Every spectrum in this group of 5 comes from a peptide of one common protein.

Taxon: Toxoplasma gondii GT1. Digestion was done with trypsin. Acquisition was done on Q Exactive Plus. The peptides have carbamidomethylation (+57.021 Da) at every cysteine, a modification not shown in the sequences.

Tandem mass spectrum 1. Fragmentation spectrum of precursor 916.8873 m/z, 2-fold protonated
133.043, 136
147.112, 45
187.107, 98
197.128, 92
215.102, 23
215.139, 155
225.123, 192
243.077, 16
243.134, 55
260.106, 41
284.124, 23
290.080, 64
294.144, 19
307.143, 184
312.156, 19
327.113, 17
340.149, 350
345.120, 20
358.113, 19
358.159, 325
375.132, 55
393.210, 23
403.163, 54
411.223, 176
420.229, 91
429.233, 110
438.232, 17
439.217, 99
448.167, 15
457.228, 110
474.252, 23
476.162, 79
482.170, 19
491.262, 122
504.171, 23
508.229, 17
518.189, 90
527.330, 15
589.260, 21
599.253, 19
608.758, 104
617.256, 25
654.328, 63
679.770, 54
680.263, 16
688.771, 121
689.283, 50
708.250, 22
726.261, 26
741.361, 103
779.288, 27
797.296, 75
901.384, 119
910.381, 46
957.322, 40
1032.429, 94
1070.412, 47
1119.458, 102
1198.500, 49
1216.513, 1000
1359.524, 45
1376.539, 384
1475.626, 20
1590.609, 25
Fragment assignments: 133.04 is imm(C(cam)); 147.11 is y(1)+; 187.11 is int DV-CO; 215.10 is int DV; 215.14 is a(2)+; 225.12 is b(2)-H2O+; 243.13 is b(2)+; 260.11 is int VC; 307.14 is y(2)+; 327.11 is int CPS-H2O; 340.15 is b(3)-H2O+; 345.12 is int CPS; 358.16 is b(3)+; 375.13 is int DVC; 420.23 is y(3)+; 429.23 is a(4)+; 439.22 is b(4)-H2O+; 457.23 is b(4)+; 476.16 is int CPSM; 482.17 is int CSYA; 491.26 is y(4)+; 589.26 is a(5)+; 599.25 is b(5)-H2O+; 608.76 is y(10)++; 617.26 is b(5)+; 654.33 is y(5)+; 679.77 is y(11)-H2O++; 680.26 is y(11)-NH3++; 688.77 is y(11)++; 726.26 is int PSMCSY; 741.36 is y(6)+; 901.38 is y(7)+; 1032.43 is y(8)+; 1119.46 is y(9)+; 1198.50 is y(10)-H2O+; 1216.51 is y(10)+; 1359.52 is y(11)-NH3+; 1376.54 is y(11)+; 1475.63 is y(12)+
What it could be: {"ELDVCPSMCSYALCK": "99%"}

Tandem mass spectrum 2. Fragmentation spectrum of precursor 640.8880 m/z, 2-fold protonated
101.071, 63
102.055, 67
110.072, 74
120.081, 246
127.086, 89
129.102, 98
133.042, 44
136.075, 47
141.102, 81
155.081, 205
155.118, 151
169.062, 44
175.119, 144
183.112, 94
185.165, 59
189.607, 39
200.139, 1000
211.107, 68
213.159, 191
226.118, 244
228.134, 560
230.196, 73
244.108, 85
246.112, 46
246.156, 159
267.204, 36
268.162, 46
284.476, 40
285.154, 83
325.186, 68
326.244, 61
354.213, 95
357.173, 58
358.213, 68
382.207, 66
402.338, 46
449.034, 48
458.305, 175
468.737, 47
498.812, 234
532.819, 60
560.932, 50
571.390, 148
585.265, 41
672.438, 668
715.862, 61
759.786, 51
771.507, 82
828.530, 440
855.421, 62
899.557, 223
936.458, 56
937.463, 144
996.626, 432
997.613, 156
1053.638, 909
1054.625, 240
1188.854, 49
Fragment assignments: 127.09 is int GP-CO; 155.08 is int GP; 175.12 is y(1)+; 185.17 is int IV-CO; 200.14 is a(2)+; 211.11 is b(2)-NH3+; 213.16 is int IV; 226.12 is int GPA; 228.13 is b(2)+; 246.16 is y(2)+; 285.15 is b(3)+; 325.19 is int PAGV; 326.24 is int IVI; 354.21 is a(4)+; 382.21 is b(4)+; 458.31 is y(4)+; 498.81 is y(10)++; 571.39 is y(5)+; 672.44 is y(6)+; 771.51 is y(7)+; 828.53 is y(8)+; 899.56 is y(9)+; 996.63 is y(10)+; 1053.64 is y(11)+
What it could be: {"NIGPAGVTIVIAR": "99%"}

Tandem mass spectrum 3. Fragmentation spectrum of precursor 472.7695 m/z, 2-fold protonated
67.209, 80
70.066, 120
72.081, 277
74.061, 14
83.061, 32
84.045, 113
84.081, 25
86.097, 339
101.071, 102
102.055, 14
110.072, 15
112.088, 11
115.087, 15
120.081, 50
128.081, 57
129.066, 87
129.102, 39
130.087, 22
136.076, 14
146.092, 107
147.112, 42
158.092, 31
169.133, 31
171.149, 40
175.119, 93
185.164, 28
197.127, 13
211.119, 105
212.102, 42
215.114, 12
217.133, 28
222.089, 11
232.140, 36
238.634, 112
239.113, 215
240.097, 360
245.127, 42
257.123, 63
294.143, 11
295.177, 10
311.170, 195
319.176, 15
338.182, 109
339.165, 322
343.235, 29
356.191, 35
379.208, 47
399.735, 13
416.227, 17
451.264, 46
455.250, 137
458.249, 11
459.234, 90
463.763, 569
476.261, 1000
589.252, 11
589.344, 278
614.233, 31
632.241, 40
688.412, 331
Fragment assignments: 70.07 is imm(P); 72.08 is imm(V); 84.05 is imm(Q-NH3); 86.10 is imm(L/I); 101.07 is a(1)+; 112.09 is imm(R-NH3); 120.08 is imm(F); 158.09 is y(1)-NH3+; 175.12 is y(1)+; 215.11 is y(2)-NH3+; 217.13 is int PF-CO; 232.14 is y(2)+; 238.63 is y(4)++; 239.11 is b(2)-H2O+; 240.10 is b(2)-NH3+; 245.13 is int PF; 257.12 is b(2)+; 295.18 is y(5)++; 338.18 is b(3)-H2O+; 339.17 is b(3)-NH3+; 356.19 is b(3)+; 379.21 is y(3)+; 451.26 is b(4)-H2O+; 458.25 is y(4)-H2O+; 459.23 is y(4)-NH3+; 463.76 is precursor-H2O++; 476.26 is y(4)+; 589.34 is y(5)+; 688.41 is y(6)+
What it could be: {"QQVLPFGR": "99%"}

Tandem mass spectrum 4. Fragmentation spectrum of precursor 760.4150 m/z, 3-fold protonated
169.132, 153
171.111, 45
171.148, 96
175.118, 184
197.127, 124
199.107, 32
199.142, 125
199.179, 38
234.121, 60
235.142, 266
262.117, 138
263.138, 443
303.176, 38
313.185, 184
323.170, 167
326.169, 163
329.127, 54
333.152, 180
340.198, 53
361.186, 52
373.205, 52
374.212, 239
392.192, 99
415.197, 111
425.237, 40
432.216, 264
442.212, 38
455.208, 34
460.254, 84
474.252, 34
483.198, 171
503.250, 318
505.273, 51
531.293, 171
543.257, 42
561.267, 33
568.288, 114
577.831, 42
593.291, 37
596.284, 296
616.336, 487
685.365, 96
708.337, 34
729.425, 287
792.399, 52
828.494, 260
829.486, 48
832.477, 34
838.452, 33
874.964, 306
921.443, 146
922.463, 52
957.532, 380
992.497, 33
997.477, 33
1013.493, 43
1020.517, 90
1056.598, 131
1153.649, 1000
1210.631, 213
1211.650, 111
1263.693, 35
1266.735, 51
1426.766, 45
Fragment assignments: 169.13 is int PV-CO; 171.15 is a(2)+; 175.12 is y(1)+; 197.13 is int PV; 199.14 is b(2)+; 234.12 is int NF-CO; 262.12 is int NF; 303.18 is y(2)+; 313.19 is b(3)+; 323.17 is int APGP; 326.17 is int PVE; 329.13 is int PAC; 333.15 is int NFA; 361.19 is int VNF; 374.21 is y(3)+; 425.24 is int PVEV; 442.21 is int PACL; 460.25 is b(4)+; 483.20 is int PGPAC; 503.25 is y(4)+; 531.29 is b(5)+; 596.28 is int PGPACL; 616.34 is y(5)+; 685.37 is b(7)+; 729.43 is y(6)+; 828.49 is y(7)+; 874.96 is y(16)++; 957.53 is y(8)+; 1013.49 is b(10)+; 1056.60 is y(9)+; 1153.65 is y(10)+; 1266.74 is y(11)+; 1426.77 is y(12)+
What it could be: {"VVNFAPGPACLPVEVLLEAQR": "99%"}

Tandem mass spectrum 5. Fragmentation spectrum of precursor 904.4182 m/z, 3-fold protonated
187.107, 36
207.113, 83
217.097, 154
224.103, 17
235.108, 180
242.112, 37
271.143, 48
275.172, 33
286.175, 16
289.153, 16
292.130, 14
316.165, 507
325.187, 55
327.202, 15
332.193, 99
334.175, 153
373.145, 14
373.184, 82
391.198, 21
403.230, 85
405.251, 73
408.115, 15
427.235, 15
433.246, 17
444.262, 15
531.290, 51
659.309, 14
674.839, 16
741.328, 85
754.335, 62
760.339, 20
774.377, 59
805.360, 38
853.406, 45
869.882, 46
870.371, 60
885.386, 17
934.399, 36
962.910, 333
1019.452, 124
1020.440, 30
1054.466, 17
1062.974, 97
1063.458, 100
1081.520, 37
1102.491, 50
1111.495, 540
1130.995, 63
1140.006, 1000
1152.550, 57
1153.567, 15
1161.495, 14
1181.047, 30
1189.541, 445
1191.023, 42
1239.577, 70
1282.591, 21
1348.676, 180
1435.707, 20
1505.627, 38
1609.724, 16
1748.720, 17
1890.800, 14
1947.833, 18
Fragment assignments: 187.11 is int SV; 207.11 is a(2)+; 217.10 is b(2)-H2O+; 224.10 is int GPS-H2O; 235.11 is b(2)+; 242.11 is int GPS; 275.17 is y(3)+; 286.18 is int SVV; 316.17 is b(3)-H2O+; 332.19 is y(4)+; 334.18 is b(3)+; 403.23 is y(5)+; 405.25 is a(4)+; 433.25 is b(4)+; 531.29 is y(6)+; 659.31 is y(13)++; 774.38 is y(9)+; 805.36 is y(15)++; 869.88 is y(16)++; 934.40 is y(17)++; 962.91 is y(18)++; 1019.45 is y(19)++; 1054.47 is y(20)-NH3++; 1062.97 is y(20)++; 1102.49 is y(21)-H2O++; 1111.50 is y(21)++; 1131.00 is y(22)-H2O++; 1140.01 is y(22)++; 1161.50 is y(12)+; 1189.54 is y(23)++; 1282.59 is y(25)++; 1609.72 is y(15)+
What it could be: {"FSVVGPSLGEEYEREEEGGEQAGGAK": "99%"}

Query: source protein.
phosphoserine transaminase (TGGT1_218780, S7V1C2).

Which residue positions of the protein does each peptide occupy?
QQVLPFGR (15-22), VVNFAPGPACLPVEVLLEAQR (23-43), NIGPAGVTIVIAR (263-275), ELDVCPSMCSYALCK (282-296), FSVVGPSLGEEYEREEEGGEQAGGAK (366-391).

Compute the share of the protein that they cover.
83/481 residues (17%).